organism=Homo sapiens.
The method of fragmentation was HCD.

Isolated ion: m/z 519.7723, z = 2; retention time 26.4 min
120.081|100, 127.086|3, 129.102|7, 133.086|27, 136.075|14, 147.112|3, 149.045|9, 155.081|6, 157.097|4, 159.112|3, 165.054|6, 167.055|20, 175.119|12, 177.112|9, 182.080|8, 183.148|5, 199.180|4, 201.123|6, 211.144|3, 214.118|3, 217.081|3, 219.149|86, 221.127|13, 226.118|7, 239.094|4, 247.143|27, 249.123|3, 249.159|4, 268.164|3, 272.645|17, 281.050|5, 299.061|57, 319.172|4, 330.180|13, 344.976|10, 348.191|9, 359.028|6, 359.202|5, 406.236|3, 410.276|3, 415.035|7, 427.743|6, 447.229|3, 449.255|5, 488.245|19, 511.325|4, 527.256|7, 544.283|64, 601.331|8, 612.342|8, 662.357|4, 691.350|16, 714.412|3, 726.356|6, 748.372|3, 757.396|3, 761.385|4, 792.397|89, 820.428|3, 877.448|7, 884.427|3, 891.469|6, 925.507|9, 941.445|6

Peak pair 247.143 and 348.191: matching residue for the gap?
Gap 101.048: threonine (T), residue mass 101.048.

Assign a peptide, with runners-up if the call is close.
FVTFPQGSR (prob. 99%)

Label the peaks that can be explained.
120.08 immonium F | 175.12 y1 | 201.12 int VT | 219.15 a2 | 221.13 int TF-CO | 226.12 int PQ | 247.14 b2 | 249.12 int TF | 272.65 y5^2+ | 319.17 y3 | 330.18 b3-H2O | 348.19 b3 | 447.23 y4 | 527.26 y5-NH3 | 544.28 y5 | 691.35 y6 | 792.40 y7 | 891.47 y8

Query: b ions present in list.
b2 and b3.

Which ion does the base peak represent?
m/z 120.081 is identified as immonium F, representing the immonium ion of phenylalanine.

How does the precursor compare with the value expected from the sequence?
The mass error is +0.6 ppm, as the calculated m/z is 519.7720.